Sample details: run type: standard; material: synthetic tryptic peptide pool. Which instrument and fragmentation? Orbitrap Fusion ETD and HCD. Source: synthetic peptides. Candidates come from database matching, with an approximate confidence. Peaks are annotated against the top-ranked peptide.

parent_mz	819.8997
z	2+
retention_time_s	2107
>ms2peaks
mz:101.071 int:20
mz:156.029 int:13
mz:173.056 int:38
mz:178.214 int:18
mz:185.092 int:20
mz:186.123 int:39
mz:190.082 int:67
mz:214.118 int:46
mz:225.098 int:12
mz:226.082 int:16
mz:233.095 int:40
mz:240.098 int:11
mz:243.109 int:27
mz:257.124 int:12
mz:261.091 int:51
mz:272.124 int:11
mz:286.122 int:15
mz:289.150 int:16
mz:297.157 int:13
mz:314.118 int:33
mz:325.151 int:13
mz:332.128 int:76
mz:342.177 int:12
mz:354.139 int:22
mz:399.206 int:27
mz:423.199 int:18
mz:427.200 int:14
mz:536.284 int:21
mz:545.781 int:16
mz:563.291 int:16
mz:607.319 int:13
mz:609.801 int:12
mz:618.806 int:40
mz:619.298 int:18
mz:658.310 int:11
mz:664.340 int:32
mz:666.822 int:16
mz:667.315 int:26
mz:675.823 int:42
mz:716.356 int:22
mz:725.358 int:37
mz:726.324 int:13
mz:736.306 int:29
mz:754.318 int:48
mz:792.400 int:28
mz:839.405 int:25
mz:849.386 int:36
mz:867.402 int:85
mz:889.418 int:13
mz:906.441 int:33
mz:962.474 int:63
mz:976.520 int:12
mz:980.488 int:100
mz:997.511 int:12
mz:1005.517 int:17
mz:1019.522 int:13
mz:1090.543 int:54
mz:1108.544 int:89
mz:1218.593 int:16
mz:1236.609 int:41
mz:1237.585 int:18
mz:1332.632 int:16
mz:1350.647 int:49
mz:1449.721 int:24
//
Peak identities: 190.082 = y2; 289.150 = y3; 261.091 = b2; 332.128 = b3; 754.318 = b7; 867.402 = b8; 980.488 = b9; 1108.544 = b10; 1236.609 = b11; 618.806 = b11²⁺; 1350.647 = b12; 675.823 = b12²⁺; 1449.721 = b13; 725.358 = b13²⁺; 173.056 = y2-NH3; 272.124 = y3-NH3; 1005.517 = y9-NH3; 314.118 = b3-H2O; 427.200 = b4-H2O; 736.306 = b7-H2O; 849.386 = b8-H2O; 962.474 = b9-H2O; 1090.543 = b10-H2O; 1218.593 = b11-H2O; 609.801 = b11-H2O²⁺; 1332.632 = b12-H2O; 666.822 = b12-H2O²⁺; 667.315 = b12-NH3²⁺; 716.356 = b13-H2O²⁺; 233.095 = a2; 726.324 = a7; 839.405 = a8; 186.123 = internal NV-CO; 214.118 = internal NV; 243.109 = internal QN; 257.124 = internal QQ; 342.177 = internal QNV; 423.199 = internal IGDH; 101.071 = Imm-Q; 619.298 = b11²⁺ isotope
Peptide: EMAIGDHILQQNVNG
Posterior probability: 0.99
Theoretical neutral mass: 1637.7832 Da
Precursor mass error: +1.0 ppm
Cleavages seen: 9 of 14
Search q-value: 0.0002
Order not fixed by the main ion series: E1-M2, I4-H7, N14-G15